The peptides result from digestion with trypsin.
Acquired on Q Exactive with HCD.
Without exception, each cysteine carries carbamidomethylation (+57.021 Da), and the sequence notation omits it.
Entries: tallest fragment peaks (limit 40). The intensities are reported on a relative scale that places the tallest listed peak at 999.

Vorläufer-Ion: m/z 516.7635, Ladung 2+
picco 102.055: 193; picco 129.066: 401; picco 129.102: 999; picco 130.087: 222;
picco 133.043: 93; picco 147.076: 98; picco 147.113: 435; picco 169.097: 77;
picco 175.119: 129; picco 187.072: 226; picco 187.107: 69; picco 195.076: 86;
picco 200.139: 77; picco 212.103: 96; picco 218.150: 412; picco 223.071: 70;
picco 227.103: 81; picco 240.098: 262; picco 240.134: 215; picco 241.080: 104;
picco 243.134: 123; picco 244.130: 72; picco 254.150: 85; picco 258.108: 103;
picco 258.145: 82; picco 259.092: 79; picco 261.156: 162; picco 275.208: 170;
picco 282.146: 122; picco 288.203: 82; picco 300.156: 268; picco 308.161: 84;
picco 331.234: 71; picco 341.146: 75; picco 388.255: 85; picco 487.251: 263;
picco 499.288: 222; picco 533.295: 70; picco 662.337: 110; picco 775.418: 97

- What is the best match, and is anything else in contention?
  EQLEEEKK
Confidence: confident, 99%
Close rivals: none close

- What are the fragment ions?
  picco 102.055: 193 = a1; picco 129.066: 401 = ?; picco 129.102: 999 = y1-H2O; picco 130.087: 222 = y1-NH3;
picco 133.043: 93 = ?; picco 147.076: 98 = ?; picco 147.113: 435 = y1; picco 169.097: 77 = ?;
picco 175.119: 129 = ?; picco 187.072: 226 = ?; picco 187.107: 69 = ?; picco 195.076: 86 = ?;
picco 200.139: 77 = ?; picco 212.103: 96 = ?; picco 218.150: 412 = ?; picco 223.071: 70 = ?;
picco 227.103: 81 = ?; picco 240.098: 262 = b2-H2O; picco 240.134: 215 = ?; picco 241.080: 104 = b2-NH3;
picco 243.134: 123 = ?; picco 244.130: 72 = ?; picco 254.150: 85 = ?; picco 258.108: 103 = b2;
picco 258.145: 82 = y4-H2O++; picco 259.092: 79 = ?; picco 261.156: 162 = ?; picco 275.208: 170 = y2;
picco 282.146: 122 = ?; picco 288.203: 82 = ?; picco 300.156: 268 = ?; picco 308.161: 84 = ?;
picco 331.234: 71 = ?; picco 341.146: 75 = ?; picco 388.255: 85 = ?; picco 487.251: 263 = ?;
picco 499.288: 222 = ?; picco 533.295: 70 = y4; picco 662.337: 110 = y5; picco 775.418: 97 = y6

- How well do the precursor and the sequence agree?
  Theoretical m/z 516.7640; mass error -1.0 ppm.

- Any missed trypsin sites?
  Yes: after K7 (1 in all).